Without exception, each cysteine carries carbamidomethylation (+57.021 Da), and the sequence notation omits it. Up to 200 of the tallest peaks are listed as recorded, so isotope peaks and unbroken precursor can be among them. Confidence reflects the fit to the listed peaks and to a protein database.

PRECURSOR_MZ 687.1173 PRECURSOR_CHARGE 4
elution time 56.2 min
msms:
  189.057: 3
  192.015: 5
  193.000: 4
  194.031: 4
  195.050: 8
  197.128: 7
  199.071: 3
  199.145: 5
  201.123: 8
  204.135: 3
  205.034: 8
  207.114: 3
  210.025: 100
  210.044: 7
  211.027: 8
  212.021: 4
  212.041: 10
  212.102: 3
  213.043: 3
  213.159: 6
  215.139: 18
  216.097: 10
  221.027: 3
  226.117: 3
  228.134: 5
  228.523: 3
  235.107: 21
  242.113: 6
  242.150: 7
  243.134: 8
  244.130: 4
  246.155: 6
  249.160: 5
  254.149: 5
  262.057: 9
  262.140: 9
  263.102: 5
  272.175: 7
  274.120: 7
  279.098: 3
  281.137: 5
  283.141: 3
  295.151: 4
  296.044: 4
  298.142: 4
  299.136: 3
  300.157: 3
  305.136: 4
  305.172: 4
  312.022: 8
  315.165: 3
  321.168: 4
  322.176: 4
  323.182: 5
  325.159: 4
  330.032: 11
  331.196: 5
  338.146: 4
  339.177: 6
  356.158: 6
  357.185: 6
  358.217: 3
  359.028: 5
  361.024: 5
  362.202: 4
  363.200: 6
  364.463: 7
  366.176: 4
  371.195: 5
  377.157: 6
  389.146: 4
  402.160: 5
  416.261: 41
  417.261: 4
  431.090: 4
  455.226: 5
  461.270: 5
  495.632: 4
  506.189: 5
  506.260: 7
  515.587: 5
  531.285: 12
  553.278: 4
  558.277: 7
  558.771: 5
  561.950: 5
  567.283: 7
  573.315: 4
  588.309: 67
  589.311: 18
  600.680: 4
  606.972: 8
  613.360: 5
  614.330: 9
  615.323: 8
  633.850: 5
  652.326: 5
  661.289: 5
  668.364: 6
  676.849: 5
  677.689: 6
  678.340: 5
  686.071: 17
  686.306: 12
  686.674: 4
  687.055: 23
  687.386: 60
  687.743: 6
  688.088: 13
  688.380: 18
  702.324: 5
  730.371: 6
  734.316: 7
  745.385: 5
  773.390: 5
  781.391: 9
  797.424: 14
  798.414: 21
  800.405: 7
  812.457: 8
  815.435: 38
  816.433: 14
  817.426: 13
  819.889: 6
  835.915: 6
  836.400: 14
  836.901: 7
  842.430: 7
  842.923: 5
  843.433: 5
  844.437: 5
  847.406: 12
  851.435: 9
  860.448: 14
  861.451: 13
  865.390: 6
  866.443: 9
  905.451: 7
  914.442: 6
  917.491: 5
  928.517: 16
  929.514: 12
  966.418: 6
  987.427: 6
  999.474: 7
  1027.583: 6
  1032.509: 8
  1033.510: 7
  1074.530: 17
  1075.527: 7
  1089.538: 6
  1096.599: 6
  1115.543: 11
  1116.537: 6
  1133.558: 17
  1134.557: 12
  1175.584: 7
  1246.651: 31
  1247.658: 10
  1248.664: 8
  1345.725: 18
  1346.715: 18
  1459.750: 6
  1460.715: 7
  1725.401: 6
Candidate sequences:
#1 IEQYNREVTIVNTGTVLQVGDGIAR: 0.99
Modified residues: none
Monoisotopic mass: 2744.4457 Da
Bond coverage: 14 of 24
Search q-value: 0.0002
Source protein: ATP synthase subunit alpha, chloroplastic (atpA, P56757)
Protein positions: 17-41
What each peak is: 215.139 a2, 242.150 int GIA, 243.134 b2, 246.155 y2, 315.165 int VNT, 371.195 b3, 416.261 y4, 417.261 y4 iso1, 531.285 y5, 558.277 b9-H2O(2+), 558.771 b9-NH3(2+), 567.283 b9(2+), 588.309 y6, 589.311 y6 iso1, 730.371 b12(2+), 797.424 y8-H2O, 798.414 y8-NH3, 800.405 b14-H2O(2+), 815.435 y8, 816.433 y8 iso1, 851.435 b15-NH3(2+), 928.517 y9, 929.514 y9 iso1, 1027.583 y10, 1032.509 b8, 1033.510 b8 iso1, 1115.543 b9-H2O, 1116.537 b9-H2O iso1, 1133.558 b9, 1134.557 b9 iso1, 1246.651 b10, 1247.658 b10 iso1, 1248.664 b10 iso2, 1345.725 b11, 1459.750 b12

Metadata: The biological source of the sample is Arabidopsis thaliana. Experimental condition: strain: Col-0; material: seedlings; time: 2 weeks old. Enzyme: trypsin. The spectra come from Q Exactive, and fragmentation was by HCD.